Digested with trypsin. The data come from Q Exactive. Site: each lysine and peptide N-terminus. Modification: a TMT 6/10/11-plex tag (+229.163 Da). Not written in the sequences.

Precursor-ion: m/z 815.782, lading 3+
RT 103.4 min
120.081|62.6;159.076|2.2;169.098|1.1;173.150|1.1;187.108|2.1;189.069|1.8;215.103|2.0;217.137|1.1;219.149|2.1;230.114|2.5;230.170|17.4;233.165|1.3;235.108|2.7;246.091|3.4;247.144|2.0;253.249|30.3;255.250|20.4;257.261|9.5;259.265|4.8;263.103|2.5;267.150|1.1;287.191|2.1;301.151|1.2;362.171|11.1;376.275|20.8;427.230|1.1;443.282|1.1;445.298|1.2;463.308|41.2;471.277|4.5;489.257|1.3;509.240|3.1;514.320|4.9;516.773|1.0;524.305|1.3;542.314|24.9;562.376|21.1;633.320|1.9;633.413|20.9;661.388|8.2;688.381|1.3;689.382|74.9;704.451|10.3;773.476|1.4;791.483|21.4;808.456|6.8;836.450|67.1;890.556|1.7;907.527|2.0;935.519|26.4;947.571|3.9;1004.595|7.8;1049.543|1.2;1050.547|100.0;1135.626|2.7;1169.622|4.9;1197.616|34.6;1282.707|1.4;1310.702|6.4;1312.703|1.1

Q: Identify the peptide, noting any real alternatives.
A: GPSAFFVDFLMGGVSAAVSK (very high, 99%)

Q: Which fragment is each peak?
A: 120.081 is immonium F, 159.076 is SA internal, 169.098 is VS-H2O internal, 187.108 is VS internal, 189.069 is MG internal, 215.103 is VD internal, 219.149 is FV-CO internal, 230.114 is SAA internal, 230.170 is intact tag, 235.108 is DF-CO internal, 246.091 is MGG internal, 247.144 is FV internal, 263.103 is DF internal, 287.191 is b1, 301.151 is GGVS internal, 362.171 is FVD internal, 376.275 is y1, 443.282 is a3, 445.298 is y2-H2O, 463.308 is y2, 471.277 is b3, 509.240 is FFVD internal, 514.320 is a4, 524.305 is b4-H2O, 542.314 is b4, 562.376 is y3, 633.413 is y4, 661.388 is a5, 689.382 is b5, 704.451 is y5, 773.476 is y6-H2O, 791.483 is y6, 808.456 is a6, 836.450 is b6, 890.556 is y7, 907.527 is a7, 935.519 is b7, 947.571 is y8, 1004.595 is y9, 1050.547 is b8, 1135.626 is y10, 1169.622 is a9, 1197.616 is b9, 1282.707 is a10, 1310.702 is b10

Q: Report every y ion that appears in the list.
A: y1, y2, y3, y4, y5, y6, y7, y8, y9 and y10.

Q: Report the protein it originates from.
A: ADP/ATP translocase (KIW84_073782, A0A9D4ZZ34, Pisum sativum), residues 67 to 86.

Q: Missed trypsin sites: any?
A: The peptide contains none.

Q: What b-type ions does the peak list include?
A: b1, b3, b4, b5, b6, b7, b8, b9 and b10.